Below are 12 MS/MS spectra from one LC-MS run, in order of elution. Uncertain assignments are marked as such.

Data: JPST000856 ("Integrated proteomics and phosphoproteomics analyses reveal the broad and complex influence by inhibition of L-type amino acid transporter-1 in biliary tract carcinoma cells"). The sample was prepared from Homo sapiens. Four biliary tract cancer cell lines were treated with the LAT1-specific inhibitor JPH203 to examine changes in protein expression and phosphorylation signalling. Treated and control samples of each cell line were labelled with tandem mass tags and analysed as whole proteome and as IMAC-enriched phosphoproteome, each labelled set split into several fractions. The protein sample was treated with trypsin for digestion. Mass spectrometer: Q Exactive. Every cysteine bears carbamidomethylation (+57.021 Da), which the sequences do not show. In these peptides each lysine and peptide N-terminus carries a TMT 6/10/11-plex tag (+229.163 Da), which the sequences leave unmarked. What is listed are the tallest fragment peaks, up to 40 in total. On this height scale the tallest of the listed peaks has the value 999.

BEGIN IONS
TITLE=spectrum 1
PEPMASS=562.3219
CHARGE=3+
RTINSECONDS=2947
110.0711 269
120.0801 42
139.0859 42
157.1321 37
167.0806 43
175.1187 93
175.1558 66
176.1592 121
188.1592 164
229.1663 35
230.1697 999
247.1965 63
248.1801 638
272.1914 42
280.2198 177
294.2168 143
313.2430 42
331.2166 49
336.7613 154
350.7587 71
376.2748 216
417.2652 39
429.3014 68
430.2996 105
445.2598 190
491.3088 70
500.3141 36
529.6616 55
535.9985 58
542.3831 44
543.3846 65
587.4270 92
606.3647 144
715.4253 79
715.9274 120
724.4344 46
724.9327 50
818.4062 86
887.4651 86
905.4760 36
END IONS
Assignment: KLPS(+79.97)DTEK [highly likely, 95%]
Peak assignments: [(230.1697, "cleaved tag"), (294.2168, "b1++"), (350.7587, "b2++"), (376.2748, "y1"), (491.3088, "b5-H3PO4++"), (529.6616, "p-H3PO4+++"), (587.4270, "b1"), (606.3647, "y3"), (887.4651, "y6-H3PO4")]

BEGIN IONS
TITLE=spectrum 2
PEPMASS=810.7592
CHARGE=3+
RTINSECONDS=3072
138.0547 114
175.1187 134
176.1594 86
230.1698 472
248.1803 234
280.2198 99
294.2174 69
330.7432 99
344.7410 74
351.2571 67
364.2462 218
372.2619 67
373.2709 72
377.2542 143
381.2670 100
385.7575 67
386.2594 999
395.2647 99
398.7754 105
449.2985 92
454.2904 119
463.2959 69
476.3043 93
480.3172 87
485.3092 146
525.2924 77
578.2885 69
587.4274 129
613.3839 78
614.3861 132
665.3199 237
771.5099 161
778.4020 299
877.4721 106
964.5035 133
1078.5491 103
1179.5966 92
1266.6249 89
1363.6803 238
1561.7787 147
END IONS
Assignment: KTT(+79.97)PTPSTNSVLSTSTNR [highly likely, 95%]
Peak assignments: [(175.1187, "y1"), (230.1698, "cleaved tag"), (294.2174, "b1++"), (344.7410, "b2++"), (386.2594, "b3-H3PO4++"), (485.3092, "b5-H3PO4++"), (525.2924, "b5-H2O++"), (578.2885, "y5"), (587.4274, "b1"), (665.3199, "y6"), (771.5099, "b3-H3PO4"), (778.4020, "y7"), (877.4721, "y8"), (964.5035, "y9"), (1078.5491, "y10"), (1179.5966, "y11"), (1266.6249, "y12"), (1363.6803, "y13"), (1561.7787, "y15")]

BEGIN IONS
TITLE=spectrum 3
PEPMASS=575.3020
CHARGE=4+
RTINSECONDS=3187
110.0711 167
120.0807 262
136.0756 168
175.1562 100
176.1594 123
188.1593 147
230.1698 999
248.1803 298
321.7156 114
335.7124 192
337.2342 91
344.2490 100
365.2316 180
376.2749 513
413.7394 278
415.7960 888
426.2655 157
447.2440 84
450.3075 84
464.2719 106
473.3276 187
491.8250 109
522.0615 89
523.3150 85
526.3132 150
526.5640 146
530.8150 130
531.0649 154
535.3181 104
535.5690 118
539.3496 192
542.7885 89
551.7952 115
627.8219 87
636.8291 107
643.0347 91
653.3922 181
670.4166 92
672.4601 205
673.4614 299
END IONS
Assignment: RGLNSS(+79.97)FETS(+79.97)PKK [more likely than not, 70%]; else RGLNS(+79.97)SFETS(+79.97)PKK [less likely, 25%]
Same sequence; the site is what is uncertain.
Peak assignments (best match): [(120.0807, "F immonium"), (230.1698, "cleaved tag"), (335.7124, "b4++"), (376.2749, "y1"), (413.7394, "b6-H3PO4++"), (415.7960, "y3++"), (426.2655, "b2-NH3"), (450.3075, "y4-H3PO4++"), (539.3496, "b3-NH3"), (551.7952, "b8-H3PO4++"), (653.3922, "b4-NH3"), (670.4166, "b4")]

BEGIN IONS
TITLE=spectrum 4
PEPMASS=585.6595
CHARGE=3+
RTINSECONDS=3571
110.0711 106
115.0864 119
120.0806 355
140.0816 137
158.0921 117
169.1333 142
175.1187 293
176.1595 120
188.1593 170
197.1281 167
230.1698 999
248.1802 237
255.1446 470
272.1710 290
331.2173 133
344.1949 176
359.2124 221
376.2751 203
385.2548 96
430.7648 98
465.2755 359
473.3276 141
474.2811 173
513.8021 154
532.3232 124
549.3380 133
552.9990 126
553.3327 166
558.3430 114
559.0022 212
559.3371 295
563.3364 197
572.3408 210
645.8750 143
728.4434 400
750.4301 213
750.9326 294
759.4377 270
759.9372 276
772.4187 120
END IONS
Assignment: ESKGS(+79.97)PVFLPR [almost certain, 99%]
Peak assignments: [(120.0806, "F immonium"), (158.0921, "y1-NH3"), (175.1187, "y1"), (230.1698, "cleaved tag"), (255.1446, "y2-NH3"), (272.1710, "y2"), (331.2173, "a1"), (344.1949, "PVF internal"), (359.2124, "b1"), (385.2548, "y3"), (430.7648, "b4++"), (465.2755, "b5-H3PO4++"), (513.8021, "b6-H3PO4++"), (532.3232, "y4"), (552.9990, "p-H3PO4+++"), (553.3327, "p-H3PO4+++ isotope"), (563.3364, "b7-H3PO4++"), (728.4434, "y6")]

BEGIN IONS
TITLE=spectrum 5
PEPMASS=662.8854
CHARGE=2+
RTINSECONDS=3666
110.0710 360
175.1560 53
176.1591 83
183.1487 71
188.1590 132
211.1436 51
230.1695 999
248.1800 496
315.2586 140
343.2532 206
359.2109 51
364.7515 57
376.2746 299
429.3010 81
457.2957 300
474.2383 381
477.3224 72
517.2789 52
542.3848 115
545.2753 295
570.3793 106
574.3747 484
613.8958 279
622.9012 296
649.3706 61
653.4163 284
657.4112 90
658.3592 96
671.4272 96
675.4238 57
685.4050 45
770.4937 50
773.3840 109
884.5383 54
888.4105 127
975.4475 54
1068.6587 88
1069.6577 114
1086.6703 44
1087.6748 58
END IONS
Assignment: LNIT(+79.97)PTK [almost certain, 99%]
Peak assignments: [(230.1695, "cleaved tag"), (315.2586, "a1"), (343.2532, "b1"), (376.2746, "y1"), (429.3010, "a2"), (457.2957, "b2"), (477.3224, "y2"), (542.3848, "a3"), (570.3793, "b3"), (574.3747, "y3"), (613.8958, "p-H3PO4++"), (653.4163, "b4-H3PO4"), (657.4112, "y4-H3PO4"), (770.4937, "y5-H3PO4"), (884.5383, "y6-H3PO4")]

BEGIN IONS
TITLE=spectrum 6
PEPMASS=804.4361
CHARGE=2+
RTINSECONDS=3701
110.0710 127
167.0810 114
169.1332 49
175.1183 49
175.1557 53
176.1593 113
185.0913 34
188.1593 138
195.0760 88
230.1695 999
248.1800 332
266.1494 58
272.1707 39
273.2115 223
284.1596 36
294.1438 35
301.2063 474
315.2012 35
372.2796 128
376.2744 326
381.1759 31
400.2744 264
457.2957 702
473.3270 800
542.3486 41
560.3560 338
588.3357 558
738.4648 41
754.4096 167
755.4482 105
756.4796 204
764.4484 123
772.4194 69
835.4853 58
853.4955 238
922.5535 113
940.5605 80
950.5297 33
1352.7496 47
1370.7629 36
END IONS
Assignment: AVGMPS(+79.97)PVSPK [almost certain, 98%]
Peak assignments: [(167.0810, "SP-H2O internal"), (185.0913, "SP internal"), (230.1695, "cleaved tag"), (266.1494, "PVS-H2O internal"), (273.2115, "a1"), (284.1596, "PVS internal"), (301.2063, "b1"), (372.2796, "a2"), (376.2744, "y1"), (400.2744, "b2"), (457.2957, "b3"), (473.3270, "y2"), (542.3486, "y3-H2O"), (560.3560, "y3"), (588.3357, "b4"), (738.4648, "y5-H2O"), (754.4096, "b6-H3PO4"), (755.4482, "p-H3PO4++"), (756.4796, "y5"), (922.5535, "y7-H3PO4"), (950.5297, "b8-H3PO4")]

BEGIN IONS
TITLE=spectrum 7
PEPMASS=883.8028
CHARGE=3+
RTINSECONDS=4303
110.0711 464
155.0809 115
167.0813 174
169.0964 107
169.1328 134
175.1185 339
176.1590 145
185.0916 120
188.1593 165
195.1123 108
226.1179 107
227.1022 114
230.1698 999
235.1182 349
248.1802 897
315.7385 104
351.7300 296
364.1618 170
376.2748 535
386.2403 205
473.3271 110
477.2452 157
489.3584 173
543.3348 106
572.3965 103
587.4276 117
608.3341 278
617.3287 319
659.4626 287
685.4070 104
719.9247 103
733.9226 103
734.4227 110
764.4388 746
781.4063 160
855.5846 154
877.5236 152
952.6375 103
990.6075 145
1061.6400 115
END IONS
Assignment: KDS(+79.97)LESDSSTAIIPHELIR [highly likely, 90%]; else KDSLES(+79.97)DSSTAIIPHELIR [less likely, 5%]
Same sequence; the site is what is uncertain.
Peak assignments (best match): [(110.0711, "H immonium"), (175.1185, "y1"), (230.1698, "cleaved tag"), (351.7300, "b2++"), (364.1618, "PHE internal"), (386.2403, "b3-H3PO4++"), (477.2452, "IPHE internal"), (587.4276, "b1"), (608.3341, "b7-H3PO4++"), (764.4388, "y6"), (781.4063, "b11-H3PO4++"), (877.5236, "y7"), (990.6075, "y8"), (1061.6400, "y9")]

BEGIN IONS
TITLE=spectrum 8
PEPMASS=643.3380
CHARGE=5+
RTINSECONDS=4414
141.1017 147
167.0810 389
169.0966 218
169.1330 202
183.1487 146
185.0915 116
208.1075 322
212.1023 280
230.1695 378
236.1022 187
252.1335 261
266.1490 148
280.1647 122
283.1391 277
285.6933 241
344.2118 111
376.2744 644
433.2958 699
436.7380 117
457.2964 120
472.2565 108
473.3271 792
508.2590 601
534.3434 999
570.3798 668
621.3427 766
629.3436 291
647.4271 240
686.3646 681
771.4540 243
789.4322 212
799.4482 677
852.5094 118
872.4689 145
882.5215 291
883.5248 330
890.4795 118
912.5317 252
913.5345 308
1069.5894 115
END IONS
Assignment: YDIPAT(+79.97)AATATSPTPNPVPSVPANPPK [about even, 60%]; else YDIPATAATATS(+79.97)PTPNPVPSVPANPPK [less likely, 10%]; else YDIPATAAT(+79.97)ATSPTPNPVPSVPANPPK [less likely, 10%]; else YDIPATAATATSPT(+79.97)PNPVPSVPANPPK [less likely, 5%]
Same sequence; the site is what is uncertain.
Peak assignments (best match): [(230.1695, "cleaved tag"), (283.1391, "PAN internal"), (285.6933, "y3++"), (376.2744, "y1"), (473.3271, "y2"), (508.2590, "b2"), (570.3798, "y3"), (621.3427, "b3"), (789.4322, "b5"), (852.5094, "y6"), (872.4689, "b6-H3PO4")]

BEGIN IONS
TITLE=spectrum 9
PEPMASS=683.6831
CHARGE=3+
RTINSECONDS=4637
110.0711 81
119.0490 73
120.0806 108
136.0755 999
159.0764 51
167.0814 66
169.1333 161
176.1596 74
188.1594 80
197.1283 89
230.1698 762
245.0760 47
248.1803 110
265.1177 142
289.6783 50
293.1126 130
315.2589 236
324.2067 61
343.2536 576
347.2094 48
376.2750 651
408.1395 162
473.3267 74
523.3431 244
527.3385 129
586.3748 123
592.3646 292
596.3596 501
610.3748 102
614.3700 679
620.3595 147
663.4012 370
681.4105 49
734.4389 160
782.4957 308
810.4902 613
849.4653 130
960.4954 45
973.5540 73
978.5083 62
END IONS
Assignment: LPSSPVYEDAAS(+79.97)FK [almost certain, 99%]
Peak assignments: [(120.0806, "F immonium"), (136.0755, "Y immonium"), (169.1333, "PV-CO internal"), (197.1283, "PV internal"), (230.1698, "cleaved tag"), (245.0760, "ED internal"), (265.1177, "YE-CO internal"), (293.1126, "YE internal"), (315.2589, "a1"), (343.2536, "b1"), (376.2750, "y1"), (408.1395, "YED internal"), (523.3431, "y2"), (527.3385, "b3"), (586.3748, "a4"), (592.3646, "y3-H3PO4"), (596.3596, "b4-H2O"), (614.3700, "b4"), (663.4012, "y4-H3PO4"), (734.4389, "y5-H3PO4"), (782.4957, "a6"), (810.4902, "b6"), (849.4653, "y6-H3PO4"), (973.5540, "b7"), (978.5083, "y7-H3PO4")]

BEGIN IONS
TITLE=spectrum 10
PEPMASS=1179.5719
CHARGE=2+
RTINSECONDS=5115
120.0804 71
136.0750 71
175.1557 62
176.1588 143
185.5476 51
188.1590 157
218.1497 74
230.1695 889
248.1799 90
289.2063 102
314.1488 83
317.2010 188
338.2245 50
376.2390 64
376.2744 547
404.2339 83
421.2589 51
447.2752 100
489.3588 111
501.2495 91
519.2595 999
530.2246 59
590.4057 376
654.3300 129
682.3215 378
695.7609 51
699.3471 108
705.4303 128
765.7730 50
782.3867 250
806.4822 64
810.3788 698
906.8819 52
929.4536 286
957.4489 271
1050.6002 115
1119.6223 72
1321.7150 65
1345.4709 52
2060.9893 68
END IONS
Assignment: SSDYQFPSS(+79.97)PFTDTLK [highly likely, 90%]; else SSDYQFPS(+79.97)SPFTDTLK [less likely, 5%]
Same sequence; the site is what is uncertain.
Peak assignments (best match): [(120.0804, "F immonium"), (136.0750, "Y immonium"), (230.1695, "cleaved tag"), (289.2063, "a1"), (317.2010, "b1"), (376.2390, "a2"), (376.2744, "y1"), (404.2339, "b2"), (489.3588, "y2"), (501.2495, "b3-H2O"), (519.2595, "b3"), (590.4057, "y3"), (654.3300, "a4"), (682.3215, "b4"), (705.4303, "y4"), (782.3867, "a5"), (806.4822, "y5"), (810.3788, "b5"), (929.4536, "a6"), (957.4489, "b6"), (1050.6002, "y7"), (1119.6223, "y8-H3PO4")]

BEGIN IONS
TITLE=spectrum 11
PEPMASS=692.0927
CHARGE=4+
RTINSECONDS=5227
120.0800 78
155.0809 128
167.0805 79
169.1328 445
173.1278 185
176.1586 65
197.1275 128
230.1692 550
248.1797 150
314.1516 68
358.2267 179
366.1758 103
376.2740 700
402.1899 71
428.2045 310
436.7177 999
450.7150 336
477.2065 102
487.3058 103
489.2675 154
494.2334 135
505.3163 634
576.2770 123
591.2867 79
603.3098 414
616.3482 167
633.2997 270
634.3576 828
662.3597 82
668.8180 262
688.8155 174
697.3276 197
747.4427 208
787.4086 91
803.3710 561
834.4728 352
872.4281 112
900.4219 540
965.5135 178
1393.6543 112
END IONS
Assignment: QMNMS(+79.97)PPPGNAGPVIMSIEEK [almost certain, 99%]
Peak assignments: [(155.0809, "PG internal"), (169.1328, "PV-CO internal"), (197.1275, "PV internal"), (230.1692, "cleaved tag"), (358.2267, "b1"), (366.1758, "PPGN internal"), (376.2740, "y1"), (487.3058, "y2-H2O"), (489.2675, "b2"), (494.2334, "PPGNAG internal"), (505.3163, "y2"), (603.3098, "b3"), (616.3482, "y3-H2O"), (634.3576, "y3"), (747.4427, "y4"), (803.3710, "b5-H3PO4"), (834.4728, "y5"), (900.4219, "b6-H3PO4"), (965.5135, "y6"), (1393.6543, "b12-H3PO4")]

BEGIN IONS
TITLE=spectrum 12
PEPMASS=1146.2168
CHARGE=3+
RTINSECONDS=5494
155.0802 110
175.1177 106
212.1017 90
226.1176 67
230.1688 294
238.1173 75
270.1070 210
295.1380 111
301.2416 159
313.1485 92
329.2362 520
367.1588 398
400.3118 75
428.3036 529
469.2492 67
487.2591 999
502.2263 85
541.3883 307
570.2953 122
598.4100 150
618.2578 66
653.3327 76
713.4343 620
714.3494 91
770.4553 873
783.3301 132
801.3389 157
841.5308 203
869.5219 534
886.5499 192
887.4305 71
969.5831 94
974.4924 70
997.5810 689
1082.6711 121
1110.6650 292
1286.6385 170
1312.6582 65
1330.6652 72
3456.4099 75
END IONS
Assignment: VVLGDGVQLPPGDYSTT(+79.97)PGGTLFSTT(+79.97)PGGTR [about even, 40%]; else VVLGDGVQLPPGDY(+79.97)STTPGGTLFSTT(+79.97)PGGTR [less likely, 15%]; else VVLGDGVQLPPGDYS(+79.97)TTPGGTLFSTT(+79.97)PGGTR [less likely, 15%]; else VVLGDGVQLPPGDYST(+79.97)TPGGTLFSTT(+79.97)PGGTR [less likely, 10%]
Same sequence; the site is what is uncertain.
Peak assignments (best match): [(155.0802, "PG internal"), (175.1177, "y1"), (212.1017, "PGG internal"), (230.1688, "cleaved tag"), (270.1070, "PGD internal"), (301.2416, "a1"), (313.1485, "PGGT internal"), (329.2362, "b1"), (367.1588, "PPGD internal"), (400.3118, "a2"), (428.3036, "b2"), (469.2492, "y5-H2O"), (487.2591, "y5"), (541.3883, "b3"), (570.2953, "y6-H3PO4"), (598.4100, "b4"), (713.4343, "b5"), (770.4553, "b6"), (841.5308, "a7"), (869.5219, "b7"), (969.5831, "a8"), (997.5810, "b8"), (1082.6711, "a9"), (1110.6650, "b9"), (1330.6652, "y14-H3PO4")]